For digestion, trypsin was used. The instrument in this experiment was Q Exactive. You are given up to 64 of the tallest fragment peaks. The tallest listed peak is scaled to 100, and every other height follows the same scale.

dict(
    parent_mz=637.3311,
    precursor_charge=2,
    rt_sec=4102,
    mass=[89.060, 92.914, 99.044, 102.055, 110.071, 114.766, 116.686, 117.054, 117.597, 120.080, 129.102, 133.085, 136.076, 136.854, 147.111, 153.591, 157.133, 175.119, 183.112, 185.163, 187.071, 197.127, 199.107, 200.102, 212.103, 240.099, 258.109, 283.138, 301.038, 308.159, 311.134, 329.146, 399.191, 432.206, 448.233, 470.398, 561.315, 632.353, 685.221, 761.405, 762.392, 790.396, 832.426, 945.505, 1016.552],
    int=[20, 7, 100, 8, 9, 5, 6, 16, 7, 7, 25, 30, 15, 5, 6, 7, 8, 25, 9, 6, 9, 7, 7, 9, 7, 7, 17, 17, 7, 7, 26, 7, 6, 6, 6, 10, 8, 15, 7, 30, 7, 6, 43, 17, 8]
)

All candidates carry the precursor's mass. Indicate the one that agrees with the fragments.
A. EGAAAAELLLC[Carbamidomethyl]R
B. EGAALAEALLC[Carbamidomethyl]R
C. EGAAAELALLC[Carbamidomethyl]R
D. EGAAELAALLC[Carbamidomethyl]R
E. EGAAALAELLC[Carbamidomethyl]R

B

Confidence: 99%
Peak assignments:
| m/z | ion |
|---|---|
| 102.055 | a1 |
| 175.119 | y1 |
| 187.071 | b2 |
| 200.102 | int GAA |
| 240.099 | b3-H2O |
| 258.109 | b3 |
| 311.134 | b4-H2O |
| 329.146 | b4 |
| 448.233 | y3 |
| 561.315 | y4 |
| 632.353 | y5 |
| 761.405 | y6 |
| 832.426 | y7 |
| 945.505 | y8 |
| 1016.552 | y9 |